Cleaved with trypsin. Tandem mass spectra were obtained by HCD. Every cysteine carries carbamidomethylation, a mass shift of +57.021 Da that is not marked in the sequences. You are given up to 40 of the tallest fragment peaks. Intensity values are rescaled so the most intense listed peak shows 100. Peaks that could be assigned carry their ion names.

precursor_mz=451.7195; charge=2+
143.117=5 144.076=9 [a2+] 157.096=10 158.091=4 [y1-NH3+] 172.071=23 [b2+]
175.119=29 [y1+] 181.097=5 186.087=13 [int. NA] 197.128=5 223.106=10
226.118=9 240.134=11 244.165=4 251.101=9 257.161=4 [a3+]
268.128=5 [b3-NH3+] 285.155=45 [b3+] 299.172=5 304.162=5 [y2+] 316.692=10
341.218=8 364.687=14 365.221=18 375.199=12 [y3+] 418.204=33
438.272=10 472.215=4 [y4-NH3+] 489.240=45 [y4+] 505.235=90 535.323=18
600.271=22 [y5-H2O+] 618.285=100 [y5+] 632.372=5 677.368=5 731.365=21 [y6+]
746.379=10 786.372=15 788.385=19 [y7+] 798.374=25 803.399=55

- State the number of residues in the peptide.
  Peptide length = 8 residues.

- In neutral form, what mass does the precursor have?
  Neutral mass = 2 × (m/z − 1.00728) = 901.424 Da.

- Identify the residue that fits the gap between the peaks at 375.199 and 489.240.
  Peak-to-peak difference 114.041; matches asparagine (N), residue mass 114.043.

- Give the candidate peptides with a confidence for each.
  NGLENAER
How sure: confident, 99%
Competing matches: none
Another precursor seems to contribute: VGQLSGGER, 2+, precursor 451.74. Ions: 157.096 [b2+]; 418.204 [y4+]; 505.235 [y5+]; 746.379 [y7+]; 803.399 [y8+]